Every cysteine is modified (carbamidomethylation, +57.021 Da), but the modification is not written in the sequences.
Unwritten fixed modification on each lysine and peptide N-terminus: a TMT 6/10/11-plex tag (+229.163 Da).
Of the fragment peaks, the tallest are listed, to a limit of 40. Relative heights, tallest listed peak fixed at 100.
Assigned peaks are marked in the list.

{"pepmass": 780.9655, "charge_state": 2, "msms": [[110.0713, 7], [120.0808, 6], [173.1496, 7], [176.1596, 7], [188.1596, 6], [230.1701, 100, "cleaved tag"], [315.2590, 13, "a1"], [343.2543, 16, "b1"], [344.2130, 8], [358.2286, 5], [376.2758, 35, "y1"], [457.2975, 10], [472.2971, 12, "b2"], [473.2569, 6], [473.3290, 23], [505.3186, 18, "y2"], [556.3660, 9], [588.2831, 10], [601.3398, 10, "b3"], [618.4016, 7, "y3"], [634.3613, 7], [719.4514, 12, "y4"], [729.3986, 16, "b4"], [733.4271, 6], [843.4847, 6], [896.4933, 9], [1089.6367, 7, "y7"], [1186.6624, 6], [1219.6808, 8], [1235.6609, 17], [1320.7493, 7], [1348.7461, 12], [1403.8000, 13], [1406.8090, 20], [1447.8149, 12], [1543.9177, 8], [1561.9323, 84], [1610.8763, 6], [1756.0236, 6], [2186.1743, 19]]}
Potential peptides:
1. IEEQLTLEK, probability 99%
Elemental formula: C64[13C]8H123N13[15N]2O22 | Monoisotopic mass: 1559.9176 Da | Bond coverage: 8 of 8 | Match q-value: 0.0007 | Source protein: Leukocyte elastase inhibitor (SERPINB1, P30740) | Precursor neutral mass: 1559.916 Da

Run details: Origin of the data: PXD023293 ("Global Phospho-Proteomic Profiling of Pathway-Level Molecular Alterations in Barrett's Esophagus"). This one is from Homo sapiens. Recorded for this sample: material: esophageal biopsy; multiplexed: Barrett's esophagus, paired adjacent normal and non-Barrett's control biopsies. Peptides were generated by digestion with trypsin. Source instrument: Q Exactive HF-X. Fragments with a clear isotope pattern were recalculated as singly charged ions.